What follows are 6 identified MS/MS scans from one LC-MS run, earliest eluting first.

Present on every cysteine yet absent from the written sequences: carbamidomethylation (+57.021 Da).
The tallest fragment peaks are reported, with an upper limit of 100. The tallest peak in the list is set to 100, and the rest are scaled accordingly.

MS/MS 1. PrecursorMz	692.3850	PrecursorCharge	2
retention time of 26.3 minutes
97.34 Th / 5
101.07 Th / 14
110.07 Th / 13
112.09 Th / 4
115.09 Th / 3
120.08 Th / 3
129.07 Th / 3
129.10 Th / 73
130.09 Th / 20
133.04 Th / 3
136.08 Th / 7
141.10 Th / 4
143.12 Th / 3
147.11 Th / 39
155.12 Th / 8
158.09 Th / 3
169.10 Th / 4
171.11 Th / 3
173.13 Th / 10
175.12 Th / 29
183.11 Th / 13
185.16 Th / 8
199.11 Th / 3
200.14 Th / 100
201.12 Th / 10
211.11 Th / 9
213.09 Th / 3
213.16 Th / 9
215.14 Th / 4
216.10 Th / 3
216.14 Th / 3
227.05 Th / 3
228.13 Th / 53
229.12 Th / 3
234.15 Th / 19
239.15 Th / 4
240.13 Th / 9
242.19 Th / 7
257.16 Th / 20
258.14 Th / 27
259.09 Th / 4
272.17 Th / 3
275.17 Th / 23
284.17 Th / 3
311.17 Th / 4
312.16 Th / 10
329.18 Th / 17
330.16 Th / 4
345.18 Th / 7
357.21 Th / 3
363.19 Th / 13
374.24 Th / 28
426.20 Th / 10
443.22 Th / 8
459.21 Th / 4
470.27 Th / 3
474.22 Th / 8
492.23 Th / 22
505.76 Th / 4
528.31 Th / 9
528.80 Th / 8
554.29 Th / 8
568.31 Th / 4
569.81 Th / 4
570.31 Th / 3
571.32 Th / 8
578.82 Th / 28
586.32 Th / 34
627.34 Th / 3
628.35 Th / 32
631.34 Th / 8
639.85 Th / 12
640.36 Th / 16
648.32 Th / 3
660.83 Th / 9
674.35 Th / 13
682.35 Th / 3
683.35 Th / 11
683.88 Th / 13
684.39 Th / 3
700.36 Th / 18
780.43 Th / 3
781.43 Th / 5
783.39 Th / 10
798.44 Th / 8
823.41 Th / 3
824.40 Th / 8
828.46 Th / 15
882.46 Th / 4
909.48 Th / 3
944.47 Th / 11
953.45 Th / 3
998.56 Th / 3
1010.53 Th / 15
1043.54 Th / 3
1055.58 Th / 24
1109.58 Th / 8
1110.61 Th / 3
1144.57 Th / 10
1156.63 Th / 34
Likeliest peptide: NLTGGIKNPDVQK
Estimated probability: 0.99
Close rivals: nothing close
Calculated mass: 1382.7518 Da
Precursor mass error: +2.6 ppm
Precursor neutral mass: 1382.755 Da
Assigned peaks: a2 = 200.14, y1-18 = 129.10, b2 = 228.13, y1 = 147.11, y11 = 1156.63, y5 = 586.32, y11^2 = 578.82, y3 = 374.24, y2-17 = 258.14, y10 = 1055.58, y2 = 275.17, y2-18 = 257.16, y1-17 = 130.09, y6 = 700.36, b3 = 329.18, y7 = 828.46, b10 = 1010.53, Q immonium = 101.07, precursor-17^2 = 683.88, b3-17 = 312.16, b5-17 = 426.20, b2-17 = 211.11, y10^2 = 528.31, b8 = 798.44, b5 = 443.22, b11 = 1109.58, internal IK = 242.19, b8-17 = 781.43, b3-18 = 311.17, internal LT = 215.14, b10^2 = 505.76, y11-18^2 = 569.81, y5-18 = 568.31, y6-18 = 682.35, b7 = 684.39, y9 = 998.56, internal GI-28 = 143.12, b8-18 = 780.43, internal PD = 213.09, y11-17^2 = 570.31, internal TGG = 216.10, y3-17 = 357.21, internal GI = 171.11

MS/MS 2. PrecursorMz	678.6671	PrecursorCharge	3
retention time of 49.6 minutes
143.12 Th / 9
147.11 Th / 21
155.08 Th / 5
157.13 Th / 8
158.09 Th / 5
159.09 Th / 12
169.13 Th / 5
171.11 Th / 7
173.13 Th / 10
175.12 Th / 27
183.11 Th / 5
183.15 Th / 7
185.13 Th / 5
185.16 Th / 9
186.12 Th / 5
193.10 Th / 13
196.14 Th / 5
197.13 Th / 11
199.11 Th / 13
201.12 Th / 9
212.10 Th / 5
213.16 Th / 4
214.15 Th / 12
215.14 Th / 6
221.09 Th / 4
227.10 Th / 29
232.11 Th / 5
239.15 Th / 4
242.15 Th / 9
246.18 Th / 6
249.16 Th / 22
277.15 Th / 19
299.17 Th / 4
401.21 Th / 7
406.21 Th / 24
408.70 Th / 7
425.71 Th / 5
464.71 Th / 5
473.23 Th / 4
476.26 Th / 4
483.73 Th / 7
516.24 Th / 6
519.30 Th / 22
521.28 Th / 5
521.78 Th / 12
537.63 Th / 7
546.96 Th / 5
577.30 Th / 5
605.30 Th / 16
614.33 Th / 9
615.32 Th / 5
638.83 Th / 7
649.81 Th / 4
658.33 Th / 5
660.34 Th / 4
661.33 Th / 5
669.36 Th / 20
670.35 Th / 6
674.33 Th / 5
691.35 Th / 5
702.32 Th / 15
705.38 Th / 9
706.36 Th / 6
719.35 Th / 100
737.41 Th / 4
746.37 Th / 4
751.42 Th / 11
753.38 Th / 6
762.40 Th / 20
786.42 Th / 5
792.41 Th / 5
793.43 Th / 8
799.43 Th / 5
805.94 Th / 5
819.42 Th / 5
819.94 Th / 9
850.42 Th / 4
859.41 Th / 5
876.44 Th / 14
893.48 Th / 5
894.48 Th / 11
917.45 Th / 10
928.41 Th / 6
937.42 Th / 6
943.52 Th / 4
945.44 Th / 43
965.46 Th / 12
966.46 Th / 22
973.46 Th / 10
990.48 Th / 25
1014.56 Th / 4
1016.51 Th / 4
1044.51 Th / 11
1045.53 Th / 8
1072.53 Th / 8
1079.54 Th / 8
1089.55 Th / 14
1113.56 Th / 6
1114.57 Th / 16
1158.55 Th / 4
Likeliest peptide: VRGYENPEVNNGWLCVK
Estimated probability: 0.99
Close rivals: nothing close
Calculated mass: 2032.9789 Da
Precursor mass error: +0.3 ppm
Precursor neutral mass: 2032.979 Da
Assigned peaks: b6 = 719.35, b8 = 945.44, internal PE = 227.10, y8 = 990.48, y3 = 406.21, y4 = 519.30, y1 = 147.11, y6 = 762.40, b5 = 605.30, b6-17 = 702.32, y9 = 1089.55, y7 = 876.44, internal PE-28 = 199.11, internal GY-28 = 193.10, W immonium = 159.09, b9 = 1044.51, y8-17 = 973.46, y9-17 = 1072.53, b7^2 = 408.70, b8-17 = 928.41, y2 = 246.18, internal NP = 212.10, b8-17^2 = 464.71, a5 = 577.30, y7-17 = 859.41, a6 = 691.35, y11^2 = 658.33, b4 = 476.26, internal GY = 221.09, a9 = 1016.51, y11-17^2 = 649.81, b10 = 1158.55, b2-17 = 239.15

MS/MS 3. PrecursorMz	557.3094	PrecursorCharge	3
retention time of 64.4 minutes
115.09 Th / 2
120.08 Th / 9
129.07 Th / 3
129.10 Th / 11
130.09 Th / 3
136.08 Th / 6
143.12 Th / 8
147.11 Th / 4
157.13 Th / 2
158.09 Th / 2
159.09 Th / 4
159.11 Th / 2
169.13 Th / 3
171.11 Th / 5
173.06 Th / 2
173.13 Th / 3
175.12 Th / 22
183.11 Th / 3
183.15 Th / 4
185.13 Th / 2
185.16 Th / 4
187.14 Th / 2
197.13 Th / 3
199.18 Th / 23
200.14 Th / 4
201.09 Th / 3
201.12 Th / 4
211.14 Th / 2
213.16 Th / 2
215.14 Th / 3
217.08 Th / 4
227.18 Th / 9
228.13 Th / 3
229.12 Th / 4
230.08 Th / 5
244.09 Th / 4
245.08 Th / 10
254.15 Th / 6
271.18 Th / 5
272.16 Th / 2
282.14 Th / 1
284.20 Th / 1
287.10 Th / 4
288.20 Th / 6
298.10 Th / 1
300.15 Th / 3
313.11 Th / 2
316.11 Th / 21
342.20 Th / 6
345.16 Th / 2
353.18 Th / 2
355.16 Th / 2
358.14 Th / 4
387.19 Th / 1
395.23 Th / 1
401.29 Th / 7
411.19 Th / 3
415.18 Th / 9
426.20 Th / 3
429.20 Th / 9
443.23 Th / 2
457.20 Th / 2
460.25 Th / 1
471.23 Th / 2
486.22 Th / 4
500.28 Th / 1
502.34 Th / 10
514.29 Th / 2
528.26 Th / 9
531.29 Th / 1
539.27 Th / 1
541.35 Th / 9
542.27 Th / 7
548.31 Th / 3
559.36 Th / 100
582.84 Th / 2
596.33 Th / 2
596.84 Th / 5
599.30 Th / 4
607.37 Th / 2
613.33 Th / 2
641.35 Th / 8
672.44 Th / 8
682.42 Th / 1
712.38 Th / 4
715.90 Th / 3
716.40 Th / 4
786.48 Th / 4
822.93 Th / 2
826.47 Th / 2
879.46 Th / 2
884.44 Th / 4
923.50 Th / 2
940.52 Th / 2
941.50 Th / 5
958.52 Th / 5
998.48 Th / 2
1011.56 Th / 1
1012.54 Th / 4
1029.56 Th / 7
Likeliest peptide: ILDEAVAGDNIGTLLR
Estimated probability: 0.99
Close rivals: nothing close
Calculated mass: 1668.9046 Da
Precursor mass error: +1.0 ppm
Precursor neutral mass: 1668.906 Da
Assigned peaks: y5 = 559.36, a2 = 199.18, y1 = 175.12, internal DEA = 316.11, internal DE = 245.08, y4 = 502.34, b2 = 227.18, internal LDEA = 429.20, y5-18 = 541.35, internal DEAV = 415.18, y6 = 672.44, b6 = 641.35, internal AV-28 = 143.12, b5 = 542.27, y3 = 401.29, y10 = 1029.56, internal IGT-18 = 254.15, y2 = 288.20, b3 = 342.20, internal AV = 171.11, y9 = 958.52, internal DN = 230.08, y9-17 = 941.50, y2-17 = 271.18, internal AGD = 244.09, y10-17 = 1012.54, internal AGDN = 358.14, internal LD = 229.12, internal GDN = 287.10, y7 = 786.48, internal NI-28 = 200.14, internal DE-28 = 217.08, b9 = 884.44, internal LD-28 = 201.12, b7 = 712.38, internal EAV = 300.15, internal EA = 201.09, internal TL = 215.14, internal NI = 228.13, internal AG = 129.07, internal TL-18 = 197.13, y1-17 = 158.09, b10 = 998.48, internal IGT = 272.16, internal TL-28 = 187.14, internal GD = 173.06, a5 = 514.29, y9-18 = 940.52, internal EAV-18 = 282.14, y10-18 = 1011.56, internal DEA-18 = 298.10

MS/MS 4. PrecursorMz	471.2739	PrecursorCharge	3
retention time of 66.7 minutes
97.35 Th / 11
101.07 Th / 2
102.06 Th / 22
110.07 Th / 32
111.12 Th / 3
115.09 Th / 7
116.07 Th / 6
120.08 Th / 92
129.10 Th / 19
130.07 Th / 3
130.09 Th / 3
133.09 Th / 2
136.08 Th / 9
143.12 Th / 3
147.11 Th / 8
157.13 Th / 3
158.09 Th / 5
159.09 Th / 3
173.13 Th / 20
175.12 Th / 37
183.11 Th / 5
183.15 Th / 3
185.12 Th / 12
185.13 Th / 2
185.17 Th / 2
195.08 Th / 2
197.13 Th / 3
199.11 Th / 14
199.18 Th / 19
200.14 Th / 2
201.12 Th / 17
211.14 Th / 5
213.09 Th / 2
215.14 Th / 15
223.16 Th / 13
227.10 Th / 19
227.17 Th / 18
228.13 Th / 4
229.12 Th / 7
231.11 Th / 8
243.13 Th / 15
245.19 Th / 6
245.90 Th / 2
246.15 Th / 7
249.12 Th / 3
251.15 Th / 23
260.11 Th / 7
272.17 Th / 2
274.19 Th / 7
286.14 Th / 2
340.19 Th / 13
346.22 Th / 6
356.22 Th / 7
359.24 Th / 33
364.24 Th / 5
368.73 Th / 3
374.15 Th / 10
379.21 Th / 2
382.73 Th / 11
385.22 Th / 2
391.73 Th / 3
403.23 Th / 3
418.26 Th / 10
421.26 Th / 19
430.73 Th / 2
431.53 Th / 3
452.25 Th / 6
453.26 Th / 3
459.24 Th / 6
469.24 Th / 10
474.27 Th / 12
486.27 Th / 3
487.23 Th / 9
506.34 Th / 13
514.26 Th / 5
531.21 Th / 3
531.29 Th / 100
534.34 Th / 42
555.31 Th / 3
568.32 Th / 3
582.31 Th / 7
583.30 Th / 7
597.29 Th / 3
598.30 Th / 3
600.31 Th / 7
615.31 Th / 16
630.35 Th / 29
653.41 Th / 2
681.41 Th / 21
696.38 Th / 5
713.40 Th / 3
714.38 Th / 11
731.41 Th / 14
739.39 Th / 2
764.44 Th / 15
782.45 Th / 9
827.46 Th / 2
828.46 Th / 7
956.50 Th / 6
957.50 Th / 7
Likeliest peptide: HLLGLFTVGDLAR
Estimated probability: 0.99
Close rivals: nothing close
Calculated mass: 1410.7983 Da
Precursor mass error: +1.1 ppm
Precursor neutral mass: 1410.800 Da
Assigned peaks: y5 = 531.29, F immonium = 120.08, b5 = 534.34, y1 = 175.12, y3 = 359.24, H immonium = 110.07, y6 = 630.35, b2 = 251.15, b6 = 681.41, internal TV-28 = 173.13, b4 = 421.26, internal LL-28 = 199.18, internal LL = 227.17, internal TV = 201.12, b7-18 = 764.44, y7 = 731.41, a2 = 223.16, a5 = 506.34, y4 = 474.27, y7-17 = 714.38, b7-18^2 = 382.73, b7 = 782.45, internal FT-18 = 231.11, internal DL = 229.12, y2 = 246.15, b3-18 = 346.22, y1-17 = 158.09, internal TV-18 = 183.11, b3 = 364.24, y5-17 = 514.26, internal FT = 249.12, internal LA-28 = 157.13, b7^2 = 391.73, internal LA = 185.13, internal GDL = 286.14, a6 = 653.41, y8-18^2 = 430.73

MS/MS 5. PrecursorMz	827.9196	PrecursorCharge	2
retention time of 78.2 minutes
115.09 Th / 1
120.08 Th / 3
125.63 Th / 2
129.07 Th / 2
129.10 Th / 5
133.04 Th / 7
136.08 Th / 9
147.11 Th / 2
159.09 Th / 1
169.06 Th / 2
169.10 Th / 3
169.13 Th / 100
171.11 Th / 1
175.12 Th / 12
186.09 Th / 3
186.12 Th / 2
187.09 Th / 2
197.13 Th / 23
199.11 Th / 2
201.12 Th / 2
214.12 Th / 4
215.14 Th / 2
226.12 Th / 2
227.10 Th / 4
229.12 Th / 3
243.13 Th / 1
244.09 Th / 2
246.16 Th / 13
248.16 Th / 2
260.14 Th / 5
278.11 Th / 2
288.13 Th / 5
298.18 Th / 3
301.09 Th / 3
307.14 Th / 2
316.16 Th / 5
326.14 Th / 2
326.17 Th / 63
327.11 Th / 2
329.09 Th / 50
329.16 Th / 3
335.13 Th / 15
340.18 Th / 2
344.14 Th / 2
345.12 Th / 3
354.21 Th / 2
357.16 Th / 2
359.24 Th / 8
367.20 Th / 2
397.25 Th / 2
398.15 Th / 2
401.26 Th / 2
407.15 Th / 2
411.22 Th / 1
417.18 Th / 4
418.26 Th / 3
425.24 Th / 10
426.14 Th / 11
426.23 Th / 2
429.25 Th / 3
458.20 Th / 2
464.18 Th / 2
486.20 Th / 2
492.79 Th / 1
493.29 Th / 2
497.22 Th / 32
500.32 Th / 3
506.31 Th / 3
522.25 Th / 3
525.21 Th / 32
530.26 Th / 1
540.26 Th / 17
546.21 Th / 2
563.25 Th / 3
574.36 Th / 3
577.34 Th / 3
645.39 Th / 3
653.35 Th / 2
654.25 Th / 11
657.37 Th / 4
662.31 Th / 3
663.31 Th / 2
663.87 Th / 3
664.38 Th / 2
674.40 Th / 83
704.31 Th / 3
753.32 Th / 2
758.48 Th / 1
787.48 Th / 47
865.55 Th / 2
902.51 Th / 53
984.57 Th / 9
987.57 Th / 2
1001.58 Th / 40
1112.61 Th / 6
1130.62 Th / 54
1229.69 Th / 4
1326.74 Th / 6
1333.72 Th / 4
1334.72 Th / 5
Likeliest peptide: [-17.0265]-QGCPVEVDIPAFIAR
Estimated probability: 0.99
Close rivals: nothing close
Calculated mass: 1653.8185 Da
Precursor mass error: +3.7 ppm
Precursor neutral mass: 1653.825 Da
Assigned peaks: internal PV-28 = 169.13, y6 = 674.40, internal PVE = 326.17, y10 = 1130.62, y8 = 902.51, b3 = 329.09, y7 = 787.48, y9 = 1001.58, b5 = 525.21, a5 = 497.22, internal PV = 197.13, internal PVEVD = 540.26, y2 = 246.16, y1 = 175.12, b4 = 426.14, b6 = 654.25, internal PVEV = 425.24, y3 = 359.24, C(cam) immonium = 133.04, y10-18 = 1112.61, y12 = 1326.74, internal PAF = 316.16, y6-17 = 657.37, y11 = 1229.69, internal VE = 229.12, y4 = 506.31, F immonium = 120.08, internal PA = 169.10, internal IPAF = 429.25, y12^2 = 663.87, a3 = 301.09, y5 = 577.34, internal CPVE = 486.20, b7 = 753.32, internal PVEVDI = 653.35, b2 = 169.06, a4 = 398.15, internal VE-28 = 201.12, internal EVD = 344.14

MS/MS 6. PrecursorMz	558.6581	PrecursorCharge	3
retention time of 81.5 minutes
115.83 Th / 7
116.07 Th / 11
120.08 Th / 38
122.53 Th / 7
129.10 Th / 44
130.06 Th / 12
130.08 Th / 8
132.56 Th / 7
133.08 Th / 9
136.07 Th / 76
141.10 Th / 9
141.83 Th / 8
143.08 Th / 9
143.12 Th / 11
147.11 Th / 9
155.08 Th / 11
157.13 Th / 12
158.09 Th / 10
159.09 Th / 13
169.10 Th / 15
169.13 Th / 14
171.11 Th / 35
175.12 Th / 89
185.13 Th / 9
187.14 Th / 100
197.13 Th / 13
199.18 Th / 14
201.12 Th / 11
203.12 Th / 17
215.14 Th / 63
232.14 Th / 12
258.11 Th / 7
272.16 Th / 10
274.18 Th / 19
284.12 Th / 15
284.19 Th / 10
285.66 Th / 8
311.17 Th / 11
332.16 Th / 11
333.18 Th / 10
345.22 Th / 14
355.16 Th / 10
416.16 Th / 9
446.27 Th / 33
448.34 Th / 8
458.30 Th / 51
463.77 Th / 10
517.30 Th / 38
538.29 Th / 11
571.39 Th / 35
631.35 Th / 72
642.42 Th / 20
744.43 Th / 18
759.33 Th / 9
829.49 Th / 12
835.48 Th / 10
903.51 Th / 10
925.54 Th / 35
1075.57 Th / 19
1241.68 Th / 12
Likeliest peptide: TLVATLPAYLNALTGR
Estimated probability: 0.99
Close rivals: nothing close
Calculated mass: 1672.9512 Da
Precursor mass error: +0.8 ppm
Precursor neutral mass: 1672.952 Da
Assigned peaks: a2 = 187.14, y1 = 175.12, Y immonium = 136.07, y6 = 631.35, b2 = 215.14, y5 = 517.30, internal VA = 171.11, y4 = 446.27, y10 = 1075.57, y7 = 744.43, internal PA = 169.10, b2-18 = 197.13, internal AL-28 = 157.13, y2 = 232.14, internal PAY = 332.16, internal VA-28 = 143.12, y10^2 = 538.29, y1-17 = 158.09, y3 = 333.18, internal LVA = 284.19, internal PA-28 = 141.10, internal AL = 185.13
Further peaks fit a co-eluting peptide: MVDWTIPGEAIILGR [z=3] - y3 = 345.22, y4 = 458.30, y5 = 571.39, y6 = 642.42, y9 = 925.54

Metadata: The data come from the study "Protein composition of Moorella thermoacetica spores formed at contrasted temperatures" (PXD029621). The specimen is from Moorella thermoacetica ATCC 39073. The study asks how sporulation temperature affects the structure and protein composition of Moorella thermoacetica spores. Spores were produced at the optimal (55 °C) or low-limit (45 °C) temperature, and total spore protein extracts were compared by label-free shotgun proteomics on three biological replicates per temperature. The sample: strain: ATCC 39073; material: spores; treatment: sporulation at 55 °C; medium: meat liver agar; extract: total spore protein extract. Proteins were subjected to digestion with trypsin. The instrument was Exactive Plus, and the fragmentation method was HCD.